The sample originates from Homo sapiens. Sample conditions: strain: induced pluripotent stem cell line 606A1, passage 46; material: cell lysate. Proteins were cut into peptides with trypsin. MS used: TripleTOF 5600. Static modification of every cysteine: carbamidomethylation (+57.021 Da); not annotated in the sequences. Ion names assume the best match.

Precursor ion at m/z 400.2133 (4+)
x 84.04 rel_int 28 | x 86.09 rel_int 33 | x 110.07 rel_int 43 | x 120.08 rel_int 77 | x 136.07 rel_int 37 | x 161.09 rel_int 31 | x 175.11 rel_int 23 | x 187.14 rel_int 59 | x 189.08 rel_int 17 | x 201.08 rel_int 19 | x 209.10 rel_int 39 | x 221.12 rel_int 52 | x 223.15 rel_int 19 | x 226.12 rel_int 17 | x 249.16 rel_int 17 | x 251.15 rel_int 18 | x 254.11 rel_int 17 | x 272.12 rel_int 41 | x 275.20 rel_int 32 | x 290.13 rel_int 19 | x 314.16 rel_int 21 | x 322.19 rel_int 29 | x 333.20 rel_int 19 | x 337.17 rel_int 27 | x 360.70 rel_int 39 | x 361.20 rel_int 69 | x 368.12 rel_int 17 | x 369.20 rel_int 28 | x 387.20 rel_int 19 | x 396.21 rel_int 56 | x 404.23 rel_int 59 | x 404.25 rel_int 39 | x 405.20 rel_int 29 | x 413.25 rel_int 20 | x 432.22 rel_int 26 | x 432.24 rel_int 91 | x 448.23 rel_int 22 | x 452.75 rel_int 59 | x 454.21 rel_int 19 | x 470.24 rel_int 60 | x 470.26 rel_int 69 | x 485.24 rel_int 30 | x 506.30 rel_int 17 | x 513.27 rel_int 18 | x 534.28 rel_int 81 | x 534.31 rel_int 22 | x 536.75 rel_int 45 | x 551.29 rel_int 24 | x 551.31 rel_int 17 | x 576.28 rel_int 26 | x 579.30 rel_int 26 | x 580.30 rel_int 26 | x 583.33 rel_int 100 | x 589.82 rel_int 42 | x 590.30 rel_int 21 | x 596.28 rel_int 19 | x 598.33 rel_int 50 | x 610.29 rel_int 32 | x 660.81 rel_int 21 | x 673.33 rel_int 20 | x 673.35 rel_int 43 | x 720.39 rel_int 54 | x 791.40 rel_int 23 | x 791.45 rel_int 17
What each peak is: 369.20 is y3+ +GHR, 470.26 is y4+ +T, 583.33 is y5+ +I, 720.39 is y6+ +H, 360.70 is y6++, 396.21 is y7++ +A, 452.75 is y8++ +L, 534.28 is y9++ +Y, 598.33 is y10++ +Q, 290.13 is b3+ +TST, 589.82 is y10-NH3++, 272.12 is b3-H2O+, 513.27 is b5-H2O+, 322.19 is internal LAH, 136.07 is Imm-Y
Leading candidate: TSTIQYLAHITGHR
P(correct): 99%
Matched intensity: 32% | Precursor neutral mass: 1596.824 Da